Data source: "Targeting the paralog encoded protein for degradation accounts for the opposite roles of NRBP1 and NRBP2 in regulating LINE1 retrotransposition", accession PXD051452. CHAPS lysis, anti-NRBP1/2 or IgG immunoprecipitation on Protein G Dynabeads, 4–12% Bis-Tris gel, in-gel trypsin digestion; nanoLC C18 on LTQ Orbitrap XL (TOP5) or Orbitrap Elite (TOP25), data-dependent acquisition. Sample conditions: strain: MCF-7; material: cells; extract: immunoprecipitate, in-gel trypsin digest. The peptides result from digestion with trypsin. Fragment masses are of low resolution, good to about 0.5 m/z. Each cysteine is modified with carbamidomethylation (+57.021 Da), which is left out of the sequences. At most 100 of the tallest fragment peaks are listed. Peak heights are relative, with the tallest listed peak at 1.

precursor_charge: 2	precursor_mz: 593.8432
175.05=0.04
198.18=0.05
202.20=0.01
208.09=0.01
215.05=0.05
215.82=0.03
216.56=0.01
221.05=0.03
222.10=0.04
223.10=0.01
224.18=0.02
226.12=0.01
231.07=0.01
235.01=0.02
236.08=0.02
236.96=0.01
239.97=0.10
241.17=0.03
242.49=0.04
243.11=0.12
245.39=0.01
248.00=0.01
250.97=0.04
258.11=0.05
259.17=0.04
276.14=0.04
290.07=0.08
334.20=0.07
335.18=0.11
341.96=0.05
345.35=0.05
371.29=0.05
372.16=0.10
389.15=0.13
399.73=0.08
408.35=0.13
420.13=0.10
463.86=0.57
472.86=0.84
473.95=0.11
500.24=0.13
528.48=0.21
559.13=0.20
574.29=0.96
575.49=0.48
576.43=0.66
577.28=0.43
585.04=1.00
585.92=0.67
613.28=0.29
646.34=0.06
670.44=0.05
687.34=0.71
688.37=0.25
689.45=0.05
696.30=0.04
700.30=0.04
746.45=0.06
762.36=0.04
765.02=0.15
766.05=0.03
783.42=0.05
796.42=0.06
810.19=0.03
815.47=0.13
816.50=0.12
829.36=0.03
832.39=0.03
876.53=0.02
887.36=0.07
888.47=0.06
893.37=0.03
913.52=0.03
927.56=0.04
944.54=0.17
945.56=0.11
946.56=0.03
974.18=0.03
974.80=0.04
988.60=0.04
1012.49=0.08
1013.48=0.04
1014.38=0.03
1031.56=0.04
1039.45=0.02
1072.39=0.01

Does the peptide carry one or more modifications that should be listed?
Negative.

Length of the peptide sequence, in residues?
Peptide length = 10 residues.

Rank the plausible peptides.
LEEKIGQLTR, secure, 99%

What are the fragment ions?
y1 175.05; y2 276.14; y3 389.15; y5 574.29; y6 687.34; y7 815.47; y7²⁺ 408.35; y8 944.54; y8²⁺ 472.86; b2 243.11; b3 372.16; b4 500.24; b5 613.28; b9 1012.49; y2-H2O 258.11; y3-H2O 371.29; y6-H2O²⁺ 335.18; y8-NH3 927.56; y8-H2O²⁺ 463.86; y9-H2O²⁺ 528.48; a2 215.05; p-H2O²⁺ 585.04; y5+i 575.49; y6+i 688.37; y8+i 945.56; b9+i 1013.48

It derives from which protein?
Pre-mRNA-processing factor 6 (PRPF6, O94906), residues 752 to 761.

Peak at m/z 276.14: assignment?
The ion y2 accounts for m/z 276.14: the last 2 residues (TR), charge 1+.

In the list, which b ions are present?
b2, b3, b4, b5 and b9.